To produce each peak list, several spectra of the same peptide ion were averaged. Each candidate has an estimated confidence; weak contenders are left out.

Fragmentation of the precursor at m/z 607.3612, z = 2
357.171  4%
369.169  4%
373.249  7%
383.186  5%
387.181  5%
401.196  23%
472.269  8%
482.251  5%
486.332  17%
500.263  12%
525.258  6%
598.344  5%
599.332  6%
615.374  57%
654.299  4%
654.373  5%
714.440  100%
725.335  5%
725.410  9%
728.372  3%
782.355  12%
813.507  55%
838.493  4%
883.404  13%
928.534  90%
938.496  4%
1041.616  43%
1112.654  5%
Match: TALDVVELVVR
Posterior probability: 99%
Next best: none found
Modified residues: none
Share of listed intensity explained: 85%
Bond coverage: 8 of 10
Order not fixed by the main ion series: V9-R11
Peaks accounted for: y_3 373.249 | b_4-H2O 383.186 | b_4 401.196 | a_5 472.269 | b_5-H2O 482.251 | y_4 486.332 | b_5 500.263 | p-H2O(2+) 598.344 | b_6 599.332 | y_5 615.374 | y_6 714.440 | b_7 728.372 | y_7 813.507 | y_8 928.534 | y_9 1041.616 | y_10 1112.654

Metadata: Sample organism: Zea mays. Fragmentation method: CID.